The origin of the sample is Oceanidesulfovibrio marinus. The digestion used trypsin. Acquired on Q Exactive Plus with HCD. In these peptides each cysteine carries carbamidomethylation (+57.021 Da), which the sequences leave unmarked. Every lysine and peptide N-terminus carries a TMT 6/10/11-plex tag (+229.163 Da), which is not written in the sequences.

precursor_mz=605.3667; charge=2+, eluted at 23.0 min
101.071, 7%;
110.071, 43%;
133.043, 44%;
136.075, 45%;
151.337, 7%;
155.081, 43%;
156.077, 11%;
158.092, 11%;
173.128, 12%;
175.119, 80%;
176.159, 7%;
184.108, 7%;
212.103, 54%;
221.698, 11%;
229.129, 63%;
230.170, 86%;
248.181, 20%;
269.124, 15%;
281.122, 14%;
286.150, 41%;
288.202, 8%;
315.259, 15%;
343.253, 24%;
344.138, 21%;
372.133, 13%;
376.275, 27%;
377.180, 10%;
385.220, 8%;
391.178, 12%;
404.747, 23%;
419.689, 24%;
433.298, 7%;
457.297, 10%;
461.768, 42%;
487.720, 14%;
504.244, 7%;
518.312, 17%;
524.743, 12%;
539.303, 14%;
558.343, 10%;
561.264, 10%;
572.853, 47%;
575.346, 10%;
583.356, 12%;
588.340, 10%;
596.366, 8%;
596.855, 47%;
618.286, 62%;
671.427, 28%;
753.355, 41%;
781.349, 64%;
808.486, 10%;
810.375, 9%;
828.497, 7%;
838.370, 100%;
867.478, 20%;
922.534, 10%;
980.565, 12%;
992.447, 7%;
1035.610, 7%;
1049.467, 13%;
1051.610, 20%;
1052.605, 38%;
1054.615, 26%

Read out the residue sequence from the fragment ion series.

At charge 2+, a precursor m/z of 605.3667 gives a neutral mass of 1208.719 Da.

y ladder, starting at 19.018 for water plus a proton, read from the C-terminus:
y1 175.119: +156.101 = R
y2 288.202: +113.083 = L/I
y4 539.303: +251.101 = tentatively H + N, order unknown
y? 867.478: +328.175 = an unresolved gap
Taking the last y ion from MH+ leaves 342.25 = L/I with the terminal +229.16

b ladder, starting at 1.007 for a proton, read from the N-terminus:
b1 343.253: +342.246 = L/I with the terminal +229.16
b2 457.297: +114.044 = N
b3 558.343: +101.046 = T
b4 671.427: +113.084 = L/I
b5 808.486: +137.059 = H
b6 922.534: +114.048 = N
b7 1035.610: +113.076 = L/I
Final b -> MH+ less water: 156.11 = R

The spectrum matches LNTLHNLR, whose calculated mass is 1208.719 Da. These steps cannot tell L from I.

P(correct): 0.99
Identified fragments:
H immonium	110.071
y(1)-NH3+	158.092
y(1)+	175.119
whole tag	230.170
y(2)+	288.202
a(1)+	315.259
b(1)+	343.253
y(3)-NH3+	385.220
b(5)++	404.747
b(2)+	457.297
b(6)++	461.768
b(7)++	518.312
y(4)+	539.303
b(3)+	558.343
p-H2O++	596.366
p-NH3++	596.855
b(4)+	671.427
b(5)+	808.486
y(7)+	867.478
b(6)+	922.534
b(7)+	1035.610